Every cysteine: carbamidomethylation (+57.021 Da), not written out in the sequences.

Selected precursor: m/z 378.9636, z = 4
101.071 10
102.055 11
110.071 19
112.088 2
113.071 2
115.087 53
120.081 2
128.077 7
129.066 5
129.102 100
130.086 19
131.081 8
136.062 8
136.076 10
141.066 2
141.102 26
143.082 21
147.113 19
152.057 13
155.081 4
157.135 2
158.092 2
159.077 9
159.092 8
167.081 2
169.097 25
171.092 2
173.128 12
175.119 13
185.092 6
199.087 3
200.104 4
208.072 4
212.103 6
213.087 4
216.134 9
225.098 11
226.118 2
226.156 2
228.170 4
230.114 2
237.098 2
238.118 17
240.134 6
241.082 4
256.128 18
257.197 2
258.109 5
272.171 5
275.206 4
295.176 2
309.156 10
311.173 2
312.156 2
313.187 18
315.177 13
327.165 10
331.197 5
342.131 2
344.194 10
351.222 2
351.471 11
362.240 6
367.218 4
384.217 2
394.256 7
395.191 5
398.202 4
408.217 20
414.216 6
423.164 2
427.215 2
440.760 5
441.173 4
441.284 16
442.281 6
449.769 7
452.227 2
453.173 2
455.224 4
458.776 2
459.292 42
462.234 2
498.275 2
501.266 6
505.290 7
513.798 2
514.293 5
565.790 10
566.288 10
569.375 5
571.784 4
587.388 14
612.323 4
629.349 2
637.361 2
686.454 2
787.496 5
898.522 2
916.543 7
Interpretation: AAPASAQETVKPSKK
Match confidence: 99%
Modifications: none
Chemical formula: C65H113N19O22
Theoretical neutral mass: 1511.8308 Da
Matched intensity: 52%
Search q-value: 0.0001
Precursor neutral mass: 1511.825 Da
Peaks accounted for: y1 at 147.113, y2 at 275.206, y3 at 362.240, y4 at 459.292, y5 at 587.388, y6 at 686.454, y7 at 787.496, y7++ at 394.256, y8 at 916.543, y8++ at 458.776, y12++ at 637.361, b2 at 143.082, b3 at 240.134, b4 at 311.173, b5 at 398.202, y1-H2O at 129.102, y1-NH3 at 130.086, y2-H2O at 257.197, y4-H2O at 441.284, y5-H2O at 569.375, y8-H2O at 898.522, y8-H2O++ at 449.769, y9-H2O++ at 513.798, y9-NH3++ at 514.293, a2 at 115.087, internal ASA-H2O at 212.103, internal ASA at 230.114, internal PAS-H2O at 238.118, internal PAS at 256.128, internal KPS-H2O at 295.176, internal KPS at 313.187, internal APAS at 327.165, internal PASAQ at 455.224, imm Q at 101.071, imm E at 102.055

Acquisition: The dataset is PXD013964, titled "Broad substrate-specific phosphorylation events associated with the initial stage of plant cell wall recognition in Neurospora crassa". Sample species: Neurospora crassa. The sample: strain: FGSC 2489; genotype: wild type; medium: Vogel's salts, pre-grown on 2% sucrose; treatment: glucomannodextrins; dose: 2 mM; time: 2 minute. Proteins were cut into peptides with trypsin. Tandem mass spectra were obtained on Q Exactive.